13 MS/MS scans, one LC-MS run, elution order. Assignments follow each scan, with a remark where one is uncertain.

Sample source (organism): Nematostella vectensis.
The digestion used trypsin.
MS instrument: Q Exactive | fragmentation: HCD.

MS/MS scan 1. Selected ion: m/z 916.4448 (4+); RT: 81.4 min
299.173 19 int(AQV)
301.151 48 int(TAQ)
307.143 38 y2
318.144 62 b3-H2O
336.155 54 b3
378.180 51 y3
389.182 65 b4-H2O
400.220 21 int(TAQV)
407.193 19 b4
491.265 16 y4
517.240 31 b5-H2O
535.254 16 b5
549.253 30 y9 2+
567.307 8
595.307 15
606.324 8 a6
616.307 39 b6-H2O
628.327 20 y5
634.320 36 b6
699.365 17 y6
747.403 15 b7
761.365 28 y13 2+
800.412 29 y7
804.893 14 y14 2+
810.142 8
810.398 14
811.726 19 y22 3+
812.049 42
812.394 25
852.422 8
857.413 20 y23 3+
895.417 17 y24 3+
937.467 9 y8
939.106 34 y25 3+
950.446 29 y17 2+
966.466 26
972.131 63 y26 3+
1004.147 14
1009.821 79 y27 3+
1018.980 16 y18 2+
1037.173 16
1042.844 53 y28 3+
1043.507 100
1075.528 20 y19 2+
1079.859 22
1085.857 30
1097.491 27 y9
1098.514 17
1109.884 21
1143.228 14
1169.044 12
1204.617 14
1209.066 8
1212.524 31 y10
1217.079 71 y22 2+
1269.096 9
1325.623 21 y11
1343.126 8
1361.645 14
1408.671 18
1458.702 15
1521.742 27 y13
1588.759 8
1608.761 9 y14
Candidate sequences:
- SFTAQVIVMNHPGEIHAGYSPVLDC[+57.0215]HTAHIAC[+57.0215]K via the M+2 peak 90%
- SFTAQVIVMN[+0.9840]HPGEIHAGYSPVLDC[+57.0215]HTAHIAC[+57.0215]K via the M+1 peak 5%
Modifications: carbamidomethylation on C25 and carbamidomethylation on C32
Chemical formula: C160H246N46O47S3

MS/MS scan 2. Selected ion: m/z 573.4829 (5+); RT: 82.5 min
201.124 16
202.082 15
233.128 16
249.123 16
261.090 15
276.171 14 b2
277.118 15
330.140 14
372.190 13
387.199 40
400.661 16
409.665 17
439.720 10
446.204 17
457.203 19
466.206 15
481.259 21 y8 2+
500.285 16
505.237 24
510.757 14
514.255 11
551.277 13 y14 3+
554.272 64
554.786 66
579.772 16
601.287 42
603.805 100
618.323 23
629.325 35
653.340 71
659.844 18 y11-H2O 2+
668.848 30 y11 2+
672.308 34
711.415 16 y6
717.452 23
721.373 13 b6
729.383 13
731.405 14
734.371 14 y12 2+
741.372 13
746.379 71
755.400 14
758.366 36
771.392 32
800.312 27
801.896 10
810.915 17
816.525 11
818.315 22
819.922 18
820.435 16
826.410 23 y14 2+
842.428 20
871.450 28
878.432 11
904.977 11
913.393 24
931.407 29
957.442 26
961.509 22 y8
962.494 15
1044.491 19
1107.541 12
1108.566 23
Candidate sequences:
- FKPAYNPYTEPSMEVFSYHEGLKK via the M+1 peak 90%
Modifications: none
Chemical formula: C134H192N30O38S
Protein: phenylalanine--tRNA ligase (NEMVEDRAFT_v1g172762, A7SP79)

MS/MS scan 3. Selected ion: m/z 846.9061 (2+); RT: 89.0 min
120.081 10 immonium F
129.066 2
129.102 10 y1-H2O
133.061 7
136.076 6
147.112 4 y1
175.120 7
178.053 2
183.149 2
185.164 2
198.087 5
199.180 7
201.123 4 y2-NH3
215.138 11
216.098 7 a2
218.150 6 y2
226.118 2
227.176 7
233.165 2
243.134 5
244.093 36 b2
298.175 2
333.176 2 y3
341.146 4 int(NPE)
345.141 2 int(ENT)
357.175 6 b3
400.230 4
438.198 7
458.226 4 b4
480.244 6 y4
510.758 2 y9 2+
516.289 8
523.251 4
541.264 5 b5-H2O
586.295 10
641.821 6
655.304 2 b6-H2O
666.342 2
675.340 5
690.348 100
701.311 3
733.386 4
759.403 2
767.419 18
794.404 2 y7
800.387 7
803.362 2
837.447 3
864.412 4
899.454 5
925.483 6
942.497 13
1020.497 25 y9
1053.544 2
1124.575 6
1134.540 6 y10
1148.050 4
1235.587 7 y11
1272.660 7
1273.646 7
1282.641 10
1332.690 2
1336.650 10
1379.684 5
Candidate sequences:
- N[+0.9840]QLTTNPENTVFDAK 65%
- NQ[+0.9840]LTTNPENTVFDAK 35%
Protein: Endoplasmic reticulum chaperone BIP (NEMVEDRAFT_v1g216823, A7SSL5)

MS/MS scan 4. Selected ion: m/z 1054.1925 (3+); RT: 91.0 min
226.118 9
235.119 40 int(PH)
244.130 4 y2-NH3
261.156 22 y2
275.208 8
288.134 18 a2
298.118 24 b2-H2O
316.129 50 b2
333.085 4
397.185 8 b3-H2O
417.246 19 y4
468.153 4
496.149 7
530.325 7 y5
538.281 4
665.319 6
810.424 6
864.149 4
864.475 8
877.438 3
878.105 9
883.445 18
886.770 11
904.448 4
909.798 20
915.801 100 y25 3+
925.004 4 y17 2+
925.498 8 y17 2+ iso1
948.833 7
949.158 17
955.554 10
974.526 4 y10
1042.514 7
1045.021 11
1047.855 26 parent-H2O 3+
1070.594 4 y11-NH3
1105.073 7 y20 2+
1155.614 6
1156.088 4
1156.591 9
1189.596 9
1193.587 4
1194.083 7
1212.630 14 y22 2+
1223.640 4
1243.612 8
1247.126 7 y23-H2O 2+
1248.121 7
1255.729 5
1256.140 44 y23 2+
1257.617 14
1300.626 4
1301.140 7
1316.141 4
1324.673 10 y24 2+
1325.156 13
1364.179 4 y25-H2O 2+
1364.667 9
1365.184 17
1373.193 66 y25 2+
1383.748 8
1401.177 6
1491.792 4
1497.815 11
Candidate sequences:
- EWVPHSNTC[+57.0215]SLYIRPTMIGTQASLGVNK via the M+1 peak 90%
Modifications: carbamidomethylation on C9
Chemical formula: C138H219N39O42S2
Protein: Branched-chain-amino-acid aminotransferase (v1g246094, A7SLW1)

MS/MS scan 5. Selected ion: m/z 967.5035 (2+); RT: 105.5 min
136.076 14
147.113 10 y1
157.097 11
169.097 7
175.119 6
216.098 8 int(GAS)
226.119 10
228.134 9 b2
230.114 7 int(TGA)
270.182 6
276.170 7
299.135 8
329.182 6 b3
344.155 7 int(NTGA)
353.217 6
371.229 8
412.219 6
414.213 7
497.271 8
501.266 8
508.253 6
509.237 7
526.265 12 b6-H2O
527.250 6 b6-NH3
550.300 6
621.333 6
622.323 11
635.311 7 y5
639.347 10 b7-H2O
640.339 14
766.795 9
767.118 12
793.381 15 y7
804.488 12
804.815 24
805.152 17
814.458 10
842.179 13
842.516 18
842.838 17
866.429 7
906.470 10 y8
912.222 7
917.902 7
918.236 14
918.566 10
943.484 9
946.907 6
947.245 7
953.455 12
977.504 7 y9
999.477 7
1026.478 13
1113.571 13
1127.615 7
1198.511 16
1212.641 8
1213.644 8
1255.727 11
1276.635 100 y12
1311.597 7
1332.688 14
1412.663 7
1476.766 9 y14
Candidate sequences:
- LNTGASIPAMALGTWQSSK via the M+1 peak 90%
Modifications: none
Chemical formula: C84H137N23O27S
Protein: NADP-dependent oxidoreductase domain-containing protein (NEMVEDRAFT_v1g190239, A7SIT3)

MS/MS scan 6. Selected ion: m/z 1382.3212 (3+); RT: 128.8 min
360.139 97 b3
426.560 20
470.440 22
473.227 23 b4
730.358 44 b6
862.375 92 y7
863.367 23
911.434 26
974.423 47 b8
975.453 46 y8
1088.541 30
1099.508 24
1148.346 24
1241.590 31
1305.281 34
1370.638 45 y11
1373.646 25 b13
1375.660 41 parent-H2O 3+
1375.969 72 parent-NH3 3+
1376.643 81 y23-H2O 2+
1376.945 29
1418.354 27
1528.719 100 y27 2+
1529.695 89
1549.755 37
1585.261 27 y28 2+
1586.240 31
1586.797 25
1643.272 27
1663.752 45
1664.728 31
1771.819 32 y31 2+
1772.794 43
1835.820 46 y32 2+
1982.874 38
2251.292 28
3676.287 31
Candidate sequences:
- TEELKEEDIGTGAGLFEVN[+0.9840]KFGDEYFTFITEC[+57.0215]NNPK via the M+2 peak 65%
- TEELKEEDIGTGAGLFEVNKFGDEYFTFITEC[+57.0215]NNPK via the M+3 peak 25%
Protein: T-complex protein 1 subunit gamma (NEMVEDRAFT_v1g237354, A7SLL4)

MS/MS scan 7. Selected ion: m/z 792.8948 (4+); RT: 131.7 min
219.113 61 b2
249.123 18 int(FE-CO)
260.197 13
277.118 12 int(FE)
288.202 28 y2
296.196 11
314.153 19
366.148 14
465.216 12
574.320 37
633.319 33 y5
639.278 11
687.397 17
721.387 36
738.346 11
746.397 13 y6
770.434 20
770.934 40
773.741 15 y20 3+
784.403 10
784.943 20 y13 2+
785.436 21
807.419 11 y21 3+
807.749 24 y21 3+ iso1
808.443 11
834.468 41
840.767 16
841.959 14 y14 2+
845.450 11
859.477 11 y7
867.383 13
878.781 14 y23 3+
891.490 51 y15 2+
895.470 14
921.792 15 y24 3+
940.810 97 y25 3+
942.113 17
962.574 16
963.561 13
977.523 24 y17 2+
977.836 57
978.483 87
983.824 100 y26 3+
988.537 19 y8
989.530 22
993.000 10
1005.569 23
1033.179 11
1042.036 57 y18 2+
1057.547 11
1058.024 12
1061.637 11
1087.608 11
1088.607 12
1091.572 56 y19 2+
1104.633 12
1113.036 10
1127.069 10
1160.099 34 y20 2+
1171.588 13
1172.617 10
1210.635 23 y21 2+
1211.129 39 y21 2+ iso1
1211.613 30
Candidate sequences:
- AFEGEDVTHVEGDVNPVRDLEIISEELR via the M+1 peak 99%
Modifications: none
Chemical formula: C136H215N37O50
Protein: Obg-like ATPase 1 (NEMVEDRAFT_v1g164749, A7S018)

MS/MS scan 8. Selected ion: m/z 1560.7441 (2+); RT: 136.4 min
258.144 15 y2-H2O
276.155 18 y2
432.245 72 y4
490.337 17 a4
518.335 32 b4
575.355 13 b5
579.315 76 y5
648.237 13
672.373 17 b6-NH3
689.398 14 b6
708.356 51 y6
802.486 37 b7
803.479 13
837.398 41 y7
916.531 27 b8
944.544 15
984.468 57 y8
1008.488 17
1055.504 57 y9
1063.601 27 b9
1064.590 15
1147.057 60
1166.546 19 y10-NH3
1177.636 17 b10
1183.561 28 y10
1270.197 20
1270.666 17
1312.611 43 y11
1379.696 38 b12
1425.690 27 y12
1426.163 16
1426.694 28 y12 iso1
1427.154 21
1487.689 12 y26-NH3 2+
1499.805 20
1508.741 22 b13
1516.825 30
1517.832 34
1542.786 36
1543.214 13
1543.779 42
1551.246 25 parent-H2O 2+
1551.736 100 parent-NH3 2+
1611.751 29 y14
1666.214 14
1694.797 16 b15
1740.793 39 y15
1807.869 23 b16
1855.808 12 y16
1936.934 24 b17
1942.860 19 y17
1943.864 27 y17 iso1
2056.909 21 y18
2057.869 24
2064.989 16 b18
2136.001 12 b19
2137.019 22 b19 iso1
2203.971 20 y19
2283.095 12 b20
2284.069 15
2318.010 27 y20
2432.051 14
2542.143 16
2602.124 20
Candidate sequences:
- KLYIGNLNFNSDEGEIEQAFEEFGVEK via the M+1 peak 99%
Modifications: none
Chemical formula: C140H207N33O48
Protein: RRM domain-containing protein (NEMVEDRAFT_v1g133819, A7SV94)

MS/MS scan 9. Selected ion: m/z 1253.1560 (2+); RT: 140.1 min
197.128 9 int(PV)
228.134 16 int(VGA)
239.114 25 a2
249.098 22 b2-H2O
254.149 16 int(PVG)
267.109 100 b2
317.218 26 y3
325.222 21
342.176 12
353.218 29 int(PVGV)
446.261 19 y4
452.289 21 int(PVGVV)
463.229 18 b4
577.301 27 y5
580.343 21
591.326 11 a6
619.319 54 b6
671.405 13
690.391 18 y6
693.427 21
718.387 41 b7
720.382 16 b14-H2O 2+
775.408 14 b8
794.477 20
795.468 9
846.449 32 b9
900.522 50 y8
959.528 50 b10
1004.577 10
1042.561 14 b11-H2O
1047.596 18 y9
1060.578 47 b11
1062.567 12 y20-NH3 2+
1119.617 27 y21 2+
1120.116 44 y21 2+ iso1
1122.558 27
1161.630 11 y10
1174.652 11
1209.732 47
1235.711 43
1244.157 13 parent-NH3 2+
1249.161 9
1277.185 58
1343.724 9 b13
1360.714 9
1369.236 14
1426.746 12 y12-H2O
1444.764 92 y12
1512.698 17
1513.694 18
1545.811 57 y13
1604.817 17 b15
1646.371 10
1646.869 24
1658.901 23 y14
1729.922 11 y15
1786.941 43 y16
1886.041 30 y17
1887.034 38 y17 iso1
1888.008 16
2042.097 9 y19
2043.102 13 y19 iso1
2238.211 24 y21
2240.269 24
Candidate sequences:
- HEPVGVVGAITPWNFPLLMEGLK via the M+1 peak 90%
Modifications: none
Chemical formula: C118H182N28O30S
Protein: Aldehyde dehydrogenase domain-containing protein (NEMVEDRAFT_v1g245626, A7SJA5)

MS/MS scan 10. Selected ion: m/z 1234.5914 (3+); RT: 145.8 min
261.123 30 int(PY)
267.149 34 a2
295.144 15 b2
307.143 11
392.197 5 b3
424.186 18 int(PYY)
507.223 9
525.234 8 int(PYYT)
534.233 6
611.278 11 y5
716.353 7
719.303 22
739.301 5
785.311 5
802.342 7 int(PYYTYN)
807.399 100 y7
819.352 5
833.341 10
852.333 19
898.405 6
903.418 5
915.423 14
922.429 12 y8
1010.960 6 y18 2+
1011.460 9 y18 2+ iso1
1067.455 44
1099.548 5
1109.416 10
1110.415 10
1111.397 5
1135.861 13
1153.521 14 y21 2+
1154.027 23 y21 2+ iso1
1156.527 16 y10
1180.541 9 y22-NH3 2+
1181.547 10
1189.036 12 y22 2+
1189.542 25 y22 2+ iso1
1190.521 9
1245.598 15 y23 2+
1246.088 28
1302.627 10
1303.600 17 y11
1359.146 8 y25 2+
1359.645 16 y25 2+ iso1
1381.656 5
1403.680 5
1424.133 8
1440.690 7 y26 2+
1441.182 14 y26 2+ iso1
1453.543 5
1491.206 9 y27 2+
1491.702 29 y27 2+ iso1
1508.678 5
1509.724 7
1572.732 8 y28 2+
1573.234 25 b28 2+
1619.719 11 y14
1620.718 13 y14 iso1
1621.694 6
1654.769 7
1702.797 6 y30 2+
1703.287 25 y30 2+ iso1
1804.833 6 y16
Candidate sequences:
- FFPYYTYNILAGLDSEGKGC[+57.0215]VFSFDPVGSYER via the M+3 peak 70%
- FFPYYTYN[+0.9840]ILAGLDSEGKGC[+57.0215]VFSFDPVGSYER via the M+2 peak 20%
Protein: Proteasome subunit beta (NEMVEDRAFT_v1g191787, A7SNR2)

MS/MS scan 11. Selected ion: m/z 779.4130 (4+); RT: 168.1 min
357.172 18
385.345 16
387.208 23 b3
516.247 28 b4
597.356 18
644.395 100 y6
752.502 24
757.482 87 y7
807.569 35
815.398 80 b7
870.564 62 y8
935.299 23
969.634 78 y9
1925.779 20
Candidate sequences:
- ILC[+57.0215]ELADLQDQEVGDGTTSVVILAAELLK via the M+1 peak 90%
Modifications: carbamidomethylation on C3
Chemical formula: C135H229N33O48S
Protein: T-complex protein 1 subunit alpha (NEMVEDRAFT_v1g109595, A7S924)

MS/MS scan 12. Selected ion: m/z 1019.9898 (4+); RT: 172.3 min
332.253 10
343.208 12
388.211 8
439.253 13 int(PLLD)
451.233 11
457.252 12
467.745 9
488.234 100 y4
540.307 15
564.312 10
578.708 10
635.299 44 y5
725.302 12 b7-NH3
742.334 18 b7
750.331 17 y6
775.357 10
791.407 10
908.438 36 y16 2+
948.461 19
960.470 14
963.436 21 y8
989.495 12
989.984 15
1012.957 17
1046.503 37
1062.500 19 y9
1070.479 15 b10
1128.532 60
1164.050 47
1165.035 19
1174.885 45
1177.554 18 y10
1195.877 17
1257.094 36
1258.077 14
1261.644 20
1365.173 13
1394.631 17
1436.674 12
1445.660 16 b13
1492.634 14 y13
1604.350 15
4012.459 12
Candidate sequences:
- ADAEQNLEQAFEVAETQLGITPLLDAEDVNVDFPDEK via the M+3 peak 80%
- ADAEQNLEQAFEVAETQ[+0.9840]LGITPLLDAEDVNVDFPDEK via the M+2 peak 5%
Protein: Spectrin beta chain (NEMVEDRAFT_v1g165235, A7S1C0)

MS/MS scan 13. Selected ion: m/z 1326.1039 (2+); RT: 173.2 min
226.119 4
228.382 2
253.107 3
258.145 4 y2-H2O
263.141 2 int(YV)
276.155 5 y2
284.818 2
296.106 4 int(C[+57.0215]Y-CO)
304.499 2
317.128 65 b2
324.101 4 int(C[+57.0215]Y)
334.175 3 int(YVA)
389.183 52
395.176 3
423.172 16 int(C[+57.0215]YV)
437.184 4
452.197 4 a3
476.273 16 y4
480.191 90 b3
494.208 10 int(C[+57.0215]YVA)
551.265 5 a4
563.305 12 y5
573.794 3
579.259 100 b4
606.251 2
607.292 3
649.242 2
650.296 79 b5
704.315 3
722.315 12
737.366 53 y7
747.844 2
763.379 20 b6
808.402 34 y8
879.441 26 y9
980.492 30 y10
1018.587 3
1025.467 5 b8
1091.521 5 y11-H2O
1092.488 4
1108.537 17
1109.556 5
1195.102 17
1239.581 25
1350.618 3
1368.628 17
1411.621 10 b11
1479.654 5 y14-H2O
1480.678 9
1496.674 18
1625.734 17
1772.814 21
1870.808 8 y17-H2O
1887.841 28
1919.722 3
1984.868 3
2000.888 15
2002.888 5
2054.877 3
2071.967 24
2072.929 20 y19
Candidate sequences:
- [+43.0058]-LC[+57.0215]YVALDFEQEMETAASSSSLEK 85%
- something else 15%
Modifications: carbamylation on the N-terminus and carbamidomethylation on C2
Chemical formula: C112H175N27O43S2
Protein: Uncharacterized protein (NEMVEDRAFT_v1g242065, A7S0V7)